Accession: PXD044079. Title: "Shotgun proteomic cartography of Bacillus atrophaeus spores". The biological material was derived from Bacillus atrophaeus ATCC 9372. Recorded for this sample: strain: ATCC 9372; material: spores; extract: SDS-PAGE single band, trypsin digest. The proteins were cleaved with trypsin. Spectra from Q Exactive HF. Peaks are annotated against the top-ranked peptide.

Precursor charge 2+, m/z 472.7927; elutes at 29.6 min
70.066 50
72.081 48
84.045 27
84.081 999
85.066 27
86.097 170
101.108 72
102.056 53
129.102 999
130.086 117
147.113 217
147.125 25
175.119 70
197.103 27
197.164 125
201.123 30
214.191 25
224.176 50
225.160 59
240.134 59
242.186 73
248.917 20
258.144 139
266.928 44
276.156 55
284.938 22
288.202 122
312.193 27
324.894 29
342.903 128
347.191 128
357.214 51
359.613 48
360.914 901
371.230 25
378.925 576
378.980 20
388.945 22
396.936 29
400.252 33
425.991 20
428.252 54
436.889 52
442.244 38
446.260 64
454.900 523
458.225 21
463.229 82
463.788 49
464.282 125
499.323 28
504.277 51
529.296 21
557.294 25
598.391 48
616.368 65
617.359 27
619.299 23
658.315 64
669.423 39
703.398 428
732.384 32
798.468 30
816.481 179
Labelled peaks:
m/z 147.113: y1 +K
m/z 276.156: y2 +E
m/z 347.191: y3 +A
m/z 446.260: y4 +V
m/z 616.368: y6 +GL
m/z 703.398: y7 +S
m/z 816.481: y8 +L
m/z 242.186: b2 +KL
m/z 499.323: b5 +SGL
m/z 598.391: b6 +V
m/z 669.423: b7 +A
m/z 798.468: b8 +E
m/z 129.102: y1-H2O
m/z 130.086: y1-NH3
m/z 258.144: y2-H2O
m/z 428.252: y4-H2O
m/z 224.176: b2-H2O
m/z 225.160: b2-NH3
m/z 312.193: b3-NH3
m/z 101.108: a1
m/z 214.191: a2
m/z 463.788: prec-H2O 2+
m/z 464.282: prec-NH3 2+
m/z 357.214: internal SGLV
m/z 371.230: internal LSGL
m/z 72.081: imm(V)
m/z 84.045: imm(E-H2O)
m/z 84.081: imm(K-NH3)
m/z 86.097: imm(L/I)
m/z 102.056: imm(E)
ID: KLSGLVAEK
Estimated confidence: 99%
Chemical formula: C42H77N11O13; Calculated monoisotopic mass: 943.5702 Da; Mass error: +0.7 ppm; Backbone bonds with an ion: 7 of 8; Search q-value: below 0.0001; Protein match: Acyl-CoA dehydrogenase (BATR1942_02810, A0ABM5LUK9); Position in protein: 91-99; Stretches of unproven order: G4-L5
Probably mixed in: GRLDSELR, charge 2, m/z 473.26; its peaks: y1 175.119, y2 288.202, y4 504.277, y5 619.299, b6 658.315, y6 732.384